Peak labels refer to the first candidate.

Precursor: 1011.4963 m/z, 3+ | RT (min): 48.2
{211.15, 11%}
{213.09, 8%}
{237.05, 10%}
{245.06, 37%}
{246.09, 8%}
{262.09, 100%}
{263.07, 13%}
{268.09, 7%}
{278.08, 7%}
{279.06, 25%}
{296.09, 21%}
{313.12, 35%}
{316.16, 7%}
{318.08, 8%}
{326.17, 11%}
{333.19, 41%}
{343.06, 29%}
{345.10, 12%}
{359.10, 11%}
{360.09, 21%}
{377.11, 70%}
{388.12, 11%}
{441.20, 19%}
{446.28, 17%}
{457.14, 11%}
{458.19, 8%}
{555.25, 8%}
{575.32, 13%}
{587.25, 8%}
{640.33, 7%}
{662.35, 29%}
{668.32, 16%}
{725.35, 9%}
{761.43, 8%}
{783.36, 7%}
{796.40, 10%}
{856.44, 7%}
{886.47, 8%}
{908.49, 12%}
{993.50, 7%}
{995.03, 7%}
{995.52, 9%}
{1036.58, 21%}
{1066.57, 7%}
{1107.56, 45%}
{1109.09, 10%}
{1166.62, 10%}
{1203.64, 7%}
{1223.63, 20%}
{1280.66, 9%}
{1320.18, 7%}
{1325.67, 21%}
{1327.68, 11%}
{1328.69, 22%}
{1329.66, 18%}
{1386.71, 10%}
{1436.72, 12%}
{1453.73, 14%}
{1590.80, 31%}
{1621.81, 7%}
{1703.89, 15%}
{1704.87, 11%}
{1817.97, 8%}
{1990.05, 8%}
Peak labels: y2 +WK 333.19, y3 +L 446.28, y4 +E 575.32, y5 +S 662.35, y6 +V 761.43, y7 +F 908.49, y8 +K 1036.58, y11 +SSD 1325.67, y12 +Q 1453.73, y13 +H 1590.80, y14 +L 1703.89, y17(2+) +ATL 995.03, y19(2+) +N[Deamidated]I 1109.09, y20(2+) +D 1166.62, y21(2+) +N 1223.63, y23(2+) +PL 1328.69, b2 +NM[Oxidation] 262.09, b3 +D 377.11, b5 +PL 587.25, y2-NH3 316.16, y12-NH3 1436.72, y23-NH3(2+) 1320.18, b2-NH3 245.06, b3-CH4SO 313.12, b3-H2O 359.10, b3-NH3 360.09, b4-NH3 457.14, int. PL 211.15, int. DP 213.09, int. M[Oxidation]D 263.07, int. DPL 326.17, int. NDN[Deamidated] 345.10, int. LNDN[Deamidated] 458.19, int. PLNDN[Deamidated] 555.25, int. PLNDN[Deamidated]I 668.32
Rank 1: NM[Oxidation]DPLNDN[Deamidated]IATLLHQSSDKFVSELWK
Certainty: favoured, 70%
Neutral mass: 3031.467 Da

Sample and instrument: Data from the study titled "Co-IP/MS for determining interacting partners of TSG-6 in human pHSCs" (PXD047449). The sample under study is from Homo sapiens. Sample details: material: primary hepatic stellate cells; treatment: recombinant His-tagged TSG-6; time: 2 h; extract: anti-His tag co-immunoprecipitation. Enzyme used for proteolysis: trypsin. Measured on Orbitrap Fusion (HCD).